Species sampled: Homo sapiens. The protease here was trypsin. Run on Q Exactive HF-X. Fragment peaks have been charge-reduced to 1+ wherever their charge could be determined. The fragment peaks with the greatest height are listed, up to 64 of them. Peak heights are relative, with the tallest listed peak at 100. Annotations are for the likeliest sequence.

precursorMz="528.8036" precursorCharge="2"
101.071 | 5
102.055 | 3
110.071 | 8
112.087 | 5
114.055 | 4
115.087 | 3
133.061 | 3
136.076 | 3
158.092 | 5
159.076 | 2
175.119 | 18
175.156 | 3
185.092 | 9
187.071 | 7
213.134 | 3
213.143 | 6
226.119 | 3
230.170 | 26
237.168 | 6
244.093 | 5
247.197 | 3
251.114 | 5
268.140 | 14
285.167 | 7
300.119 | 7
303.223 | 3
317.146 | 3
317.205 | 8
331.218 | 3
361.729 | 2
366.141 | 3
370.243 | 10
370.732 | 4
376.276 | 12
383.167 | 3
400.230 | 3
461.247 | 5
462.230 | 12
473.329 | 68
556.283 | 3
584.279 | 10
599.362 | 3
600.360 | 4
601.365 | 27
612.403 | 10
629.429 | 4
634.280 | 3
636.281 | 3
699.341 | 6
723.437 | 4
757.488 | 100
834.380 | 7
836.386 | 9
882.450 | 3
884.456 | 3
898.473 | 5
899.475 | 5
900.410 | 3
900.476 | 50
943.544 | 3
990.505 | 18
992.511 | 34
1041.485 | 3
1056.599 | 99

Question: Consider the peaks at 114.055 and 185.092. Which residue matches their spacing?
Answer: Difference 71.037, in line with alanine (A) (residue mass 71.037).

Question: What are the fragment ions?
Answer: 376.276 (y1 +K[TMT6plex]), 473.329 (y2 +P), 629.429 (y3 +R), 757.488 (y4 +Q), 943.544 (y6 +AD), 114.055 (b1 +[Acetyl]-A), 185.092 (b2 +A), 300.119 (b3 +D), 584.279 (b5 +QR), 612.403 (y3-NH3), 370.732 (y4-NH3++), 556.283 (a5), 1056.599 (p), 101.071 (imm Q), 112.087 (imm R-NH3), 230.170 (intact tag)

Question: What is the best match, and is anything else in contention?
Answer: {"[Acetyl]-AADQRPK[TMT6plex]": "99%"}

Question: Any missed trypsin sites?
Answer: Zero.